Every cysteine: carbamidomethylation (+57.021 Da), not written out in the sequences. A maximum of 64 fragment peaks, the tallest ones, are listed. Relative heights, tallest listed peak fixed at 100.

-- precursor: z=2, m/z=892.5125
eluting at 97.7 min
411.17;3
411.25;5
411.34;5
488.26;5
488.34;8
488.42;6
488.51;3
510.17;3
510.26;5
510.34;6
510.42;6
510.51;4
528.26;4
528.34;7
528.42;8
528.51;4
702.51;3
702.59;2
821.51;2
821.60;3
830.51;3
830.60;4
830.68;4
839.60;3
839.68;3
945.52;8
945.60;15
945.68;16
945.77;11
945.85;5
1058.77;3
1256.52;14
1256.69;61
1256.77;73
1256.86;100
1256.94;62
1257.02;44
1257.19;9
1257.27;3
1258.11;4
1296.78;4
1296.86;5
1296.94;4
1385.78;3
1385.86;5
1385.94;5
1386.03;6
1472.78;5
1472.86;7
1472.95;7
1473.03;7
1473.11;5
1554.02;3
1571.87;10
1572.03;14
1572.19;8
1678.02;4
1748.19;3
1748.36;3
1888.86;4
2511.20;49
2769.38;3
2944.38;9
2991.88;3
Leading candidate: VLVSEPTIDQTISILR, probable, 90%
Mods: none
Calculated mass: 1783.0091 Da
Mass error: +0.7 ppm
Bond coverage: 9 of 15
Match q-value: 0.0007
Protein: IstB-like ATP binding family protein (TS59_0675, A0AAE2JTN0)
Measured neutral mass: 1783.010 Da
Annotated peaks:
ion	m/z
y4	488.34
b5-H2O	510.34
b5	528.42
y6	702.51
b8-H2O	821.60
y7	830.60
b8	839.60
y8	945.68
y9	1058.77
y11	1256.86
b12	1296.86
y12	1386.03
y13	1473.03
y14-H2O	1554.02
y14	1572.03

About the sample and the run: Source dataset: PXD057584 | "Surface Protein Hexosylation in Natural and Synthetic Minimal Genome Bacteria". Species in the dataset: Mycoplasmoides genitalium G37 and Mycoplasma mycoides subsp. capri str. GM12. Experimental condition: strain: JCVI-Syn3A; material: membrane-enriched cell fraction; genotype: synthetic minimal genome; medium: SP4 medium with 3 mg/mL maltose; time: stationary phase; extract: trypsin/Lys-C digest, C18 cleanup. Protease: trypsin. The instrument in this experiment was LTQ Orbitrap Velos Pro. Expect fragment mass errors of up to 0.5 m/z.